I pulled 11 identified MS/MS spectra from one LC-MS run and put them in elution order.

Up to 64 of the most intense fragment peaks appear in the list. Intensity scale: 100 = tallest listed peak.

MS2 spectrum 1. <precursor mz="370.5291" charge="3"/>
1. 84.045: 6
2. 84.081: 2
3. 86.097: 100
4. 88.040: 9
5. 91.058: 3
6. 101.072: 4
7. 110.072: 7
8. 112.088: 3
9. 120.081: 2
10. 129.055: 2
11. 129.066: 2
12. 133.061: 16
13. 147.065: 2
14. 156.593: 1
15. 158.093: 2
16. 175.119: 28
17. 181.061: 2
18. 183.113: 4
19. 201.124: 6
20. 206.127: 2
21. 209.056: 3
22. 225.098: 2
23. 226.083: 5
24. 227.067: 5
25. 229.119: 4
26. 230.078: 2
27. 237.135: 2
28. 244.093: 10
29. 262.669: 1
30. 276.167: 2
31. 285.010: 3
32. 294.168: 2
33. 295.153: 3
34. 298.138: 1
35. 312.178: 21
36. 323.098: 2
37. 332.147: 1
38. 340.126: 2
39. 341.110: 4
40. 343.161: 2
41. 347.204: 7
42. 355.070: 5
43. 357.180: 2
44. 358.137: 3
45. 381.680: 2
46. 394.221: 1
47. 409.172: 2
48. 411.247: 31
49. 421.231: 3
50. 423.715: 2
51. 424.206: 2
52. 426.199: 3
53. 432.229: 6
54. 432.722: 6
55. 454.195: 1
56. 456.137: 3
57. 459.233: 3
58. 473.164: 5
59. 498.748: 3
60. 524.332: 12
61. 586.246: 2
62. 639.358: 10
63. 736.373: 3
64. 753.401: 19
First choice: IDQNDIVHR
Reliability: confident
Backbone bonds with an ion: 8 of 8
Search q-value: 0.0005
Measured neutral mass: 1108.565 Da
Assigned peaks: 84.045 -> immonium Q-NH3 | 86.097 -> immonium L/I | 88.040 -> immonium D | 101.072 -> immonium Q | 110.072 -> immonium H | 112.088 -> immonium R-NH3 | 156.593 -> y2++ | 158.093 -> y1-NH3+ | 175.119 -> y1+ | 201.124 -> a2+ | 206.127 -> y3++ | 229.119 -> b2+ | 230.078 -> int ND | 237.135 -> int VH | 244.093 -> int DQ | 262.669 -> y4++ | 294.168 -> y2-H2O+ | 295.153 -> y2-NH3+ | 312.178 -> y2+ | 343.161 -> int NDI | 357.180 -> b3+ | 358.137 -> int DQN | 394.221 -> y3-NH3+ | 411.247 -> y3+ | 432.229 -> y7-H2O++ | 432.722 -> y7-NH3++ | 454.195 -> b4-NH3+ | 473.164 -> int DQND | 498.748 -> y8++ | 524.332 -> y4+ | 586.246 -> b5+ | 639.358 -> y5+ | 736.373 -> y6-NH3+ | 753.401 -> y6+

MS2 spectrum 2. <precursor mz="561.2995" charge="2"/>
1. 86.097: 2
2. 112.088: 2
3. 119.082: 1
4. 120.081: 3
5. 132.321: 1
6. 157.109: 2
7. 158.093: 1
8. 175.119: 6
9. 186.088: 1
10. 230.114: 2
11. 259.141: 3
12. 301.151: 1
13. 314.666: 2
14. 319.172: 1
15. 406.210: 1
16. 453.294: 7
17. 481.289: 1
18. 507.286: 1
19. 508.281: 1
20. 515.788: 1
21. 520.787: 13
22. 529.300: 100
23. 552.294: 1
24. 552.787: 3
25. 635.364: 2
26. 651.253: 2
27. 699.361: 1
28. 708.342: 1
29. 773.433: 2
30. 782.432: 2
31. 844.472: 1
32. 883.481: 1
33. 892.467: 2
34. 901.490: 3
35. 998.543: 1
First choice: RGAPVM(ox)AFTR
Reliability: fairly confident
Backbone bonds with an ion: 4 of 9
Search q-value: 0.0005
Measured neutral mass: 1120.584 Da
Assigned peaks: 112.088 -> immonium R-NH3 | 120.081 -> immonium F | 157.109 -> y1-H2O+ | 158.093 -> y1-NH3+ | 175.119 -> y1+ | 259.141 -> y2-NH3+ | 314.666 -> b6++ | 406.210 -> y3-NH3+ | 453.294 -> a5+ | 481.289 -> b5+ | 529.300 -> precursor-CH4SO++ | 552.294 -> precursor-H2O++ | 552.787 -> precursor-NH3++ | 635.364 -> b7-CH4SO+ | 699.361 -> b7+ | 773.433 -> y7-CH4SO+ | 782.432 -> b8-CH4SO+ | 844.472 -> y8-CH4SO+ | 883.481 -> b9-CH4SO+ | 901.490 -> y9-CH4SO+

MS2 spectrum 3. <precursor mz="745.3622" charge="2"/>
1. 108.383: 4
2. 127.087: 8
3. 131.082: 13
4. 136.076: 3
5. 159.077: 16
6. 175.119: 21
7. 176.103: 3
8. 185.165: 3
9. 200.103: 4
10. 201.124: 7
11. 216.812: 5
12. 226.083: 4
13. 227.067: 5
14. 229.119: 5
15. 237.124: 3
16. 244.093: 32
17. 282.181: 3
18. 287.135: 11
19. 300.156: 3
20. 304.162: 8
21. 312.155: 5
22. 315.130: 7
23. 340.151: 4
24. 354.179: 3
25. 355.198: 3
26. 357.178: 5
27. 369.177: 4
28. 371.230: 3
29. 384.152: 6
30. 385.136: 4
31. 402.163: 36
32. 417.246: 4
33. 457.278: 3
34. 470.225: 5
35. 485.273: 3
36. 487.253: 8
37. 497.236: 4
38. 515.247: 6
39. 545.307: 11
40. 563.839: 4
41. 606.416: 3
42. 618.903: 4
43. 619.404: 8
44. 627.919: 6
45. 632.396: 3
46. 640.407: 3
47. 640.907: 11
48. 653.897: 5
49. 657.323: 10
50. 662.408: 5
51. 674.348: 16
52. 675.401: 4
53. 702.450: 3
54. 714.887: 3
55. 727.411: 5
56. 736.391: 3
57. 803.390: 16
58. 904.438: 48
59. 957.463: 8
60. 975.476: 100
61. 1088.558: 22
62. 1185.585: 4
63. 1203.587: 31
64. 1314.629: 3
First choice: SAQDIATEEQIER
Reliability: confident
Backbone bonds with an ion: 11 of 12
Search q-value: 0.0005
Measured neutral mass: 1488.710 Da
Assigned peaks: 131.082 -> a2+ | 159.077 -> b2+ | 175.119 -> y1+ | 200.103 -> int AQ | 201.124 -> int DI-CO | 229.119 -> int DI | 244.093 -> int QD | 287.135 -> b3+ | 300.156 -> int DIA | 304.162 -> y2+ | 315.130 -> int AQD | 357.178 -> int QDI | 384.152 -> b4-H2O+ | 385.136 -> b4-NH3+ | 402.163 -> b4+ | 417.246 -> y3+ | 487.253 -> a5+ | 497.236 -> b5-H2O+ | 515.247 -> b5+ | 545.307 -> y4+ | 657.323 -> y5-NH3+ | 674.348 -> y5+ | 803.390 -> y6+ | 904.438 -> y7+ | 957.463 -> y8-H2O+ | 975.476 -> y8+ | 1088.558 -> y9+ | 1185.585 -> y10-H2O+ | 1203.587 -> y10+ | 1314.629 -> y11-NH3+

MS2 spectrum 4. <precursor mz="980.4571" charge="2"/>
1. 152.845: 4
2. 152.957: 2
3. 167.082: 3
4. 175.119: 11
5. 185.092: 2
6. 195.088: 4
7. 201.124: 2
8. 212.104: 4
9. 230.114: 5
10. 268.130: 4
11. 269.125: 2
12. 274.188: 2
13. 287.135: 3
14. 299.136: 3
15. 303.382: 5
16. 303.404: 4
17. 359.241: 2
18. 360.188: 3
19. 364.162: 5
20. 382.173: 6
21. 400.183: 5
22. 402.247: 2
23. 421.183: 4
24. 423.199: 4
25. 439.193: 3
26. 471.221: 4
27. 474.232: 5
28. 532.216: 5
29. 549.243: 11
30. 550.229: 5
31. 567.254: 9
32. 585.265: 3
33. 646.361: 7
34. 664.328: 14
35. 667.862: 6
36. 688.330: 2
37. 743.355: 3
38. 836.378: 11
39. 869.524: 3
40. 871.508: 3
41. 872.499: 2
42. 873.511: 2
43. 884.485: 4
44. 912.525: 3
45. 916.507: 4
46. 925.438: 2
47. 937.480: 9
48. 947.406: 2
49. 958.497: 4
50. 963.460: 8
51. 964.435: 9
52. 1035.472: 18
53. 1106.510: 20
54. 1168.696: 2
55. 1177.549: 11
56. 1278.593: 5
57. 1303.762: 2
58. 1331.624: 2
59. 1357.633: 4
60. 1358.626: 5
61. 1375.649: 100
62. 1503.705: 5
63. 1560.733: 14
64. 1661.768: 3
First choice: GGPSTGQPTAAAQGDMMQVR
Reliability: confident
Backbone bonds with an ion: 15 of 19
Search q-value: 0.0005
Measured neutral mass: 1958.900 Da
Assigned peaks: 167.082 -> int PS-H2O | 175.119 -> y1+ | 185.092 -> int PS | 212.104 -> b3+ | 269.125 -> int TGQ-H2O | 274.188 -> y2+ | 287.135 -> int TGQ | 299.136 -> b4+ | 382.173 -> b5-H2O+ | 400.183 -> b5+ | 402.247 -> y3+ | 439.193 -> b6-H2O+ | 471.221 -> int PSTGQ | 567.254 -> b7-H2O+ | 585.265 -> b7+ | 664.328 -> y5+ | 688.330 -> y13++ | 743.355 -> y14-H2O++ | 836.378 -> y7+ | 925.438 -> b11+ | 947.406 -> y8-NH3+ | 964.435 -> y8+ | 1035.472 -> y9+ | 1106.510 -> y10+ | 1177.549 -> y11+ | 1278.593 -> y12+ | 1357.633 -> y13-H2O+ | 1358.626 -> y13-NH3+ | 1375.649 -> y13+ | 1503.705 -> y14+ | 1560.733 -> y15+ | 1661.768 -> y16+

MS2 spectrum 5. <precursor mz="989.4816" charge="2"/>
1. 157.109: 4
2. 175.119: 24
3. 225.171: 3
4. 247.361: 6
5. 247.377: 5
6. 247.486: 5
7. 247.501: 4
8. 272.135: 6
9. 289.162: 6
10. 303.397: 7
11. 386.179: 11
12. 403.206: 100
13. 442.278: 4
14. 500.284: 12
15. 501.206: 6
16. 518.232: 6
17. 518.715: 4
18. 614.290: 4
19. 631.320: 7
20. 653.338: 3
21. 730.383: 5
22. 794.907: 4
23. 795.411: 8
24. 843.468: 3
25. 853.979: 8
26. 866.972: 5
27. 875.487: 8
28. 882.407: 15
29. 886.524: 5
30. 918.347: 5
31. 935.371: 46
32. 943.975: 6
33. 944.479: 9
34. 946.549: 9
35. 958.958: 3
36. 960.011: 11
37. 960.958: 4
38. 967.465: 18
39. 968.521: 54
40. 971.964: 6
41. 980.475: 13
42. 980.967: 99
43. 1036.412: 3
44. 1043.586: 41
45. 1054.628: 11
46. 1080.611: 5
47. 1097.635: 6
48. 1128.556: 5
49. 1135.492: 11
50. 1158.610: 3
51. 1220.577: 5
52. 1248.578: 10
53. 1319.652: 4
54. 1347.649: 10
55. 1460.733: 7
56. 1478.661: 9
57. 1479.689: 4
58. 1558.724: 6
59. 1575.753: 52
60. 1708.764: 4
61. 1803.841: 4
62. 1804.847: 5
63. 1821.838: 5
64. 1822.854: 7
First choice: RLTEC(cam)C(cam)DTVIVIDNNR
Reliability: confident
Backbone bonds with an ion: 13 of 15
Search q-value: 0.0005
Measured neutral mass: 1976.949 Da
Assigned peaks: 157.109 -> y1-H2O+ | 175.119 -> y1+ | 272.135 -> y2-NH3+ | 289.162 -> y2+ | 386.179 -> y3-NH3+ | 403.206 -> y3+ | 500.284 -> b4+ | 501.206 -> y4-NH3+ | 518.232 -> y4+ | 518.715 -> b8++ | 614.290 -> y5-NH3+ | 631.320 -> y5+ | 730.383 -> y6+ | 843.468 -> y7+ | 918.347 -> b7-NH3+ | 935.371 -> b7+ | 980.475 -> precursor-H2O++ | 980.967 -> precursor-NH3++ | 1036.412 -> b8+ | 1043.586 -> y9+ | 1135.492 -> b9+ | 1158.610 -> y10+ | 1220.577 -> a10+ | 1248.578 -> b10+ | 1319.652 -> a11+ | 1347.649 -> b11+ | 1460.733 -> b12+ | 1478.661 -> y12+ | 1558.724 -> b13-NH3+ | 1575.753 -> b13+ | 1708.764 -> y14+ | 1803.841 -> b15+ | 1804.847 -> y15-NH3+ | 1821.838 -> y15+ | 1822.854 -> y15+ iso1

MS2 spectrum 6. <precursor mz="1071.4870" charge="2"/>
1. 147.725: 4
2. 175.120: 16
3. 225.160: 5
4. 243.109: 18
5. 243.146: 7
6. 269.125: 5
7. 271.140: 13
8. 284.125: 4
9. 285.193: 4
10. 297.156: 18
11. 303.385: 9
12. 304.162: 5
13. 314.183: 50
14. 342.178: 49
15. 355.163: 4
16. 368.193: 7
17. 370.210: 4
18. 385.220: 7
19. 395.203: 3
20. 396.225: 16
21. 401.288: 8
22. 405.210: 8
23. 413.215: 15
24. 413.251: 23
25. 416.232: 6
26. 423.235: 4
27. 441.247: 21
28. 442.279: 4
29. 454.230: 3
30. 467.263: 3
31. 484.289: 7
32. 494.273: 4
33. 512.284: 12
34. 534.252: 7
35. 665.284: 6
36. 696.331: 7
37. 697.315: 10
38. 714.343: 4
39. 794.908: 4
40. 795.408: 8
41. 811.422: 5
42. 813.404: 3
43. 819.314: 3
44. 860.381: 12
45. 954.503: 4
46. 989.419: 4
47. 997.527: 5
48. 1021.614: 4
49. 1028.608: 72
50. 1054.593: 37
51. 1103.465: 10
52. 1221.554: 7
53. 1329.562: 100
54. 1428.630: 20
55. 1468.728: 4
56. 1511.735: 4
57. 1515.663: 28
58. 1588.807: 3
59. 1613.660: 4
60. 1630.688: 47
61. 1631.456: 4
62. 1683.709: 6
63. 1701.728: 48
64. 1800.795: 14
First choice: AGGGVVADSVPENEYYETER
Reliability: confident
Backbone bonds with an ion: 15 of 19
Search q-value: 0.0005
Measured neutral mass: 2140.959 Da
Assigned peaks: 175.120 -> y1+ | 243.109 -> b4+ | 271.140 -> int GGGV | 304.162 -> y2+ | 314.183 -> a5+ | 342.178 -> b5+ | 405.210 -> y3+ | 413.251 -> a6+ | 423.235 -> b6-H2O+ | 441.247 -> b6+ | 484.289 -> a7+ | 494.273 -> b7-H2O+ | 512.284 -> b7+ | 534.252 -> y4+ | 665.284 -> y10++ | 696.331 -> b9-H2O+ | 697.315 -> y5+ | 714.343 -> b9+ | 795.408 -> b10-H2O+ | 813.404 -> b10+ | 860.381 -> y6+ | 989.419 -> y7+ | 1103.465 -> y8+ | 1329.562 -> y10+ | 1428.630 -> y11+ | 1515.663 -> y12+ | 1613.660 -> y13-NH3+ | 1630.688 -> y13+ | 1683.709 -> y14-H2O+ | 1701.728 -> y14+ | 1800.795 -> y15+

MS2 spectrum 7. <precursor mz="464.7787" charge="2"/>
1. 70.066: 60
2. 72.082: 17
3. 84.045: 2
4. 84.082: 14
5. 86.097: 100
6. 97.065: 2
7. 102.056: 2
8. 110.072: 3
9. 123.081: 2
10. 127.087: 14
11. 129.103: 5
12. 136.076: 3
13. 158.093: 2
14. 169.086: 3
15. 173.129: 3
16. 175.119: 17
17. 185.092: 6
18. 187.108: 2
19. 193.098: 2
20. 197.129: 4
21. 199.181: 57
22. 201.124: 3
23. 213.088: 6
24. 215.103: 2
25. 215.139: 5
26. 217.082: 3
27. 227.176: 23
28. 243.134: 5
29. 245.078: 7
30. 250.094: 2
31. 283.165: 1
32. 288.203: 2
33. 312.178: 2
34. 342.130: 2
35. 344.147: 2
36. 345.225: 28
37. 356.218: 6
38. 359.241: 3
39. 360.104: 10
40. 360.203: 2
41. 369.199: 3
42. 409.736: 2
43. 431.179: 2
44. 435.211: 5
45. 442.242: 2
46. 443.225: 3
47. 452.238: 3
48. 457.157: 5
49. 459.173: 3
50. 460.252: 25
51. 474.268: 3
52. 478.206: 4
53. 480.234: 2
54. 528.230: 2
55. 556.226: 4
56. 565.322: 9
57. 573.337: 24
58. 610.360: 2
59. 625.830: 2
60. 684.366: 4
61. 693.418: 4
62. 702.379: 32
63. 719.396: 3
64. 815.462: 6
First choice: LLEIDGIR
Reliability: confident
Backbone bonds with an ion: 7 of 7
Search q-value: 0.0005
Measured neutral mass: 927.543 Da
Assigned peaks: 84.045 -> immonium E-H2O | 86.097 -> immonium L/I | 102.056 -> immonium E | 158.093 -> y1-NH3+ | 175.119 -> y1+ | 199.181 -> a2+ | 215.139 -> int LE-CO | 227.176 -> b2+ | 243.134 -> int LE | 288.203 -> y2+ | 345.225 -> y3+ | 356.218 -> b3+ | 442.242 -> y4-H2O+ | 443.225 -> y4-NH3+ | 460.252 -> y4+ | 573.337 -> y5+ | 684.366 -> y6-H2O+ | 702.379 -> y6+ | 815.462 -> y7+

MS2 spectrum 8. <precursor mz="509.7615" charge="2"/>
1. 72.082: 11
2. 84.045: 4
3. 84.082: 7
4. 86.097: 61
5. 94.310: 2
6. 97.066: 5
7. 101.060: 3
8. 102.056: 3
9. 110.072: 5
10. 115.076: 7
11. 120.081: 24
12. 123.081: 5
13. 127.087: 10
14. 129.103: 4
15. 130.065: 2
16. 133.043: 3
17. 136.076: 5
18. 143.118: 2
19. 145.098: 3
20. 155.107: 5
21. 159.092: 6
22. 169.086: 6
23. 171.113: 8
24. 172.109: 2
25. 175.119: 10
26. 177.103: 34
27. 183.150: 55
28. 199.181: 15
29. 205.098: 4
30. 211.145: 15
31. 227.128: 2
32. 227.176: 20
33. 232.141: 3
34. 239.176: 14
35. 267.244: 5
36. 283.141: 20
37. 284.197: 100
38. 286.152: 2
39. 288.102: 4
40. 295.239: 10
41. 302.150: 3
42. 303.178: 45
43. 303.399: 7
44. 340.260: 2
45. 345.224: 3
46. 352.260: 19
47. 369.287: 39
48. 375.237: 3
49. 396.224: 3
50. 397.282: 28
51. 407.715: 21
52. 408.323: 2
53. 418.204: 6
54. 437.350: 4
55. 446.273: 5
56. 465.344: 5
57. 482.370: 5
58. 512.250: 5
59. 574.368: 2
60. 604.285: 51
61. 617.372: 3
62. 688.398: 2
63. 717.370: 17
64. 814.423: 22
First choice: GFPIWDQR
Reliability: confident
Backbone bonds with an ion: 6 of 7
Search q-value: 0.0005
Measured neutral mass: 1017.508 Da
Assigned peaks: 84.045 -> immonium Q-NH3 | 86.097 -> immonium L/I | 120.081 -> immonium F | 159.092 -> immonium W | 175.119 -> y1+ | 177.103 -> a2+ | 205.098 -> b2+ | 286.152 -> y2-NH3+ | 302.150 -> b3+ | 303.178 -> y2+ | 407.715 -> y6++ | 418.204 -> y3+ | 512.250 -> int PIWD | 604.285 -> y4+ | 717.370 -> y5+ | 814.423 -> y6+

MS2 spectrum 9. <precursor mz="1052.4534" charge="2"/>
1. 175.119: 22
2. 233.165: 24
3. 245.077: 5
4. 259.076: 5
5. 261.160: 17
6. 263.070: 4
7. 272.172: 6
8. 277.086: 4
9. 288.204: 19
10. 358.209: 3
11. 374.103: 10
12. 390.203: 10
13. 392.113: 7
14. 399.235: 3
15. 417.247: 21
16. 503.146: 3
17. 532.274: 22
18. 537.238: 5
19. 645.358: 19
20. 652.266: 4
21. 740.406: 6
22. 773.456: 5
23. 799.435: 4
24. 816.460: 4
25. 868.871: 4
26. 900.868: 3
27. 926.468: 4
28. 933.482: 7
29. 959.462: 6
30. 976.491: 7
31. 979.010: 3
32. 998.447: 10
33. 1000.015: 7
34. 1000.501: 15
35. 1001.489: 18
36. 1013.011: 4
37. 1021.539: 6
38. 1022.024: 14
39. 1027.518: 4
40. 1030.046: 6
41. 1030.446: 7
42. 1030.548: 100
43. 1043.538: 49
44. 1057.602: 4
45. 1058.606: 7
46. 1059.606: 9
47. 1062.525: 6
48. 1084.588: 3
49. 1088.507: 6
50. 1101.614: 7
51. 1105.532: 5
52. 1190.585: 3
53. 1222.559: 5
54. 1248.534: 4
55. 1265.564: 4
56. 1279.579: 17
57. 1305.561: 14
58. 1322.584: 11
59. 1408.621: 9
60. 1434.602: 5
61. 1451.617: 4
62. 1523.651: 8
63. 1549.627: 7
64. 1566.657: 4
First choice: FIDM(ox)EETC(cam)EC(cam)KIDELR
Reliability: fairly confident
Backbone bonds with an ion: 11 of 15
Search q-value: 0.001
Measured neutral mass: 2102.892 Da
Assigned peaks: 175.119 -> y1+ | 233.165 -> a2+ | 261.160 -> b2+ | 288.204 -> y2+ | 374.103 -> int DM(ox)E-H2O | 392.113 -> int DM(ox)E | 399.235 -> y3-H2O+ | 417.247 -> y3+ | 532.274 -> y4+ | 645.358 -> y5+ | 652.266 -> b5+ | 773.456 -> y6+ | 933.482 -> y7+ | 1062.525 -> y8+ | 1222.559 -> y9+

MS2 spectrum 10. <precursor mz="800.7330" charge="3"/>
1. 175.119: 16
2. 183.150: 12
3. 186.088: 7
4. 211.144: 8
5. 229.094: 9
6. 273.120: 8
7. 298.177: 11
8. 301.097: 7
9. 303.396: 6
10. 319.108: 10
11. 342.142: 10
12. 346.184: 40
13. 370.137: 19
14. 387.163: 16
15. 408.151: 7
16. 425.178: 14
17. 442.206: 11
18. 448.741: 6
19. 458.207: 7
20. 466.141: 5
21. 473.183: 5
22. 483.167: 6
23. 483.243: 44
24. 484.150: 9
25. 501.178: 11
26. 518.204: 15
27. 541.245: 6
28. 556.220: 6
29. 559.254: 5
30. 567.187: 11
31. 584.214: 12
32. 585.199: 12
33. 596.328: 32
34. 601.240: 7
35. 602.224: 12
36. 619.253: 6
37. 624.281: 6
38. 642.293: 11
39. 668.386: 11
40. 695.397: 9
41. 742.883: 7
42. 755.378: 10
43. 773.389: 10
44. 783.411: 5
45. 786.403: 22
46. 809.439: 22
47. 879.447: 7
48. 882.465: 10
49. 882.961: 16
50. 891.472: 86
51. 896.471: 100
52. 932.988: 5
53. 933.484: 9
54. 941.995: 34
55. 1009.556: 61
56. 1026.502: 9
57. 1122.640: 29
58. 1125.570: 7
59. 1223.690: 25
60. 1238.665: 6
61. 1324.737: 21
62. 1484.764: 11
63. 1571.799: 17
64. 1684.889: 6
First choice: TGNNMTPLSC(cam)TTLISNVLHGNR
Reliability: confident
Backbone bonds with an ion: 18 of 21
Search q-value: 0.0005
Measured neutral mass: 2399.177 Da
Assigned peaks: 175.119 -> y1+ | 183.150 -> int PL-CO | 211.144 -> int PL | 229.094 -> int NN | 273.120 -> b3+ | 298.177 -> int PLS | 346.184 -> y3+ | 370.137 -> b4-NH3+ | 387.163 -> b4+ | 448.741 -> y8++ | 458.207 -> int PLSC(cam) | 483.243 -> y4+ | 501.178 -> b5-NH3+ | 518.204 -> b5+ | 559.254 -> int PLSC(cam)T | 596.328 -> y5+ | 601.240 -> b6-H2O+ | 602.224 -> b6-NH3+ | 619.253 -> b6+ | 695.397 -> y6+ | 742.883 -> y13++ | 786.403 -> y14++ | 809.439 -> y7+ | 879.447 -> y8-NH3+ | 882.465 -> y16-H2O++ | 882.961 -> y16-NH3++ | 891.472 -> y16++ | 896.471 -> y8+ | 932.988 -> y17-H2O++ | 933.484 -> y17-NH3++ | 941.995 -> y17++ | 1009.556 -> y9+ | 1122.640 -> y10+ | 1223.690 -> y11+ | 1324.737 -> y12+ | 1484.764 -> y13+ | 1571.799 -> y14+ | 1684.889 -> y15+

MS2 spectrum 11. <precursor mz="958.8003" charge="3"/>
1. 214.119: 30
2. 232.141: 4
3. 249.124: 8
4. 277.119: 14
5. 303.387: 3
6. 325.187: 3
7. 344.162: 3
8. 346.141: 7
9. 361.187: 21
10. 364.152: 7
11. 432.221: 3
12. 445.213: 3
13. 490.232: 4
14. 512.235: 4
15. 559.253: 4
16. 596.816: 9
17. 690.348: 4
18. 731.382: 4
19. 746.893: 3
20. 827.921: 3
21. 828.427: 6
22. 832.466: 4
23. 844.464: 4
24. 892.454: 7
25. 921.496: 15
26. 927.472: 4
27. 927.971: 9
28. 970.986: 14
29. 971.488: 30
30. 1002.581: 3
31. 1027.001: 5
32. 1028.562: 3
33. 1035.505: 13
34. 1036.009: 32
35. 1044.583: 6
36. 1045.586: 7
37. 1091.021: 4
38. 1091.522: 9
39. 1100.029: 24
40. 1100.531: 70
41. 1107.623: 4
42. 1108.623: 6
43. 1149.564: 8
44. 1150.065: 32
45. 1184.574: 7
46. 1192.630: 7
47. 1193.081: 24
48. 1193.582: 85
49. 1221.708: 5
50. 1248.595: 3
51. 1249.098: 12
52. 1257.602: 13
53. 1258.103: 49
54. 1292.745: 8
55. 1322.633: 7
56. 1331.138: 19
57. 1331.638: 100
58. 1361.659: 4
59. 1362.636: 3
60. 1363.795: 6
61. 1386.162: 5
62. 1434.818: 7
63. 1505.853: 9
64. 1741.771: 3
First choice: NVFESVEESAQYIADRDYNWLIGR
Reliability: confident
Backbone bonds with an ion: 12 of 23
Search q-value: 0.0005
Measured neutral mass: 2873.379 Da
Assigned peaks: 214.119 -> b2+ | 232.141 -> y2+ | 344.162 -> b3-NH3+ | 346.141 -> int FES-H2O | 361.187 -> b3+ | 364.152 -> int FES | 490.232 -> b4+ | 559.253 -> b5-H2O+ | 596.816 -> y9++ | 827.921 -> y13++ | 921.496 -> y7+ | 927.472 -> y15++ | 927.971 -> y15++ iso1 | 970.986 -> y16++ | 971.488 -> y16++ iso1 | 1027.001 -> y17-NH3++ | 1035.505 -> y17++ | 1036.009 -> y17++ iso1 | 1091.021 -> y18-H2O++ | 1091.522 -> y18-NH3++ | 1100.029 -> y18++ | 1149.564 -> y19++ | 1184.574 -> y20-NH3++ | 1192.630 -> y9+ | 1193.081 -> y20++ | 1248.595 -> y21-H2O++ | 1249.098 -> y21-NH3++ | 1257.602 -> y21++ | 1322.633 -> y22-NH3++ | 1331.138 -> y22++ | 1361.659 -> y11-NH3+

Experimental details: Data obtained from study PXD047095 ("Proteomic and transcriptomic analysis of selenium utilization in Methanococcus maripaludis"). Biological source: Methanococcus maripaludis. Sample conditions: strain: JJ (DSM 2067); genome: CP026606; material: cells; medium: McSe medium. The protease used was trypsin. Fragmentation by HCD; spectra measured on Q Exactive.